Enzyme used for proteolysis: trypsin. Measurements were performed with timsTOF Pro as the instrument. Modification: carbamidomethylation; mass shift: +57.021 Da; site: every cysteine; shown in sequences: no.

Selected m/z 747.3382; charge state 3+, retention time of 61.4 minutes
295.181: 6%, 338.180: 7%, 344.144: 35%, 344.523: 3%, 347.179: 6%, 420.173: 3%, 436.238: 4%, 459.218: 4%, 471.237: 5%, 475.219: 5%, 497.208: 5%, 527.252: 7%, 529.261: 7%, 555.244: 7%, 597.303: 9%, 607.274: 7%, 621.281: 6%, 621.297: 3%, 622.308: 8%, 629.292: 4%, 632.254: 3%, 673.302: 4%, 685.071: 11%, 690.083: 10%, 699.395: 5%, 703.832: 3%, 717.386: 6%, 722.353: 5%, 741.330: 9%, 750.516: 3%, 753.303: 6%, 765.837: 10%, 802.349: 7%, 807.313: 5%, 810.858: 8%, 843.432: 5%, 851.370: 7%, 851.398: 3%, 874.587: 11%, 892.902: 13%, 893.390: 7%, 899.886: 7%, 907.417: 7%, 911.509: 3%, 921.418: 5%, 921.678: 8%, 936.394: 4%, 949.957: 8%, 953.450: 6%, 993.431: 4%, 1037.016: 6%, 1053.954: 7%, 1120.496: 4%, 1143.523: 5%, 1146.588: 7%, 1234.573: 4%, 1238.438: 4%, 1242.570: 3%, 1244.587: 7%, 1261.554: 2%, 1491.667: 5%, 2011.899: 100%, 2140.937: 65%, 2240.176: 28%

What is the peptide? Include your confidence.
{"VEDLYESYFDKETGEPYR": "99%"}

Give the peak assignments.
338.180 → y2
621.297 → y5
722.353 → y6
851.398 → y7
1491.667 → y12
810.858 → y13 2+
2011.899 → y16
2140.937 → y17
344.144 → b3
802.349 → y13-NH3 2+
741.330 → precursor-H2O 3+
1120.496 → precursor 2+

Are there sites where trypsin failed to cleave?
1 in total, after K11.

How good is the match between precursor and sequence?
m/z calculated: 747.3392. Resulting error: -1.3 ppm.

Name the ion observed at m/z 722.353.
At m/z 722.353: y6, corresponding to the last 6 residues (TGEPYR), charge 1+.

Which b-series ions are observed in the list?
b3.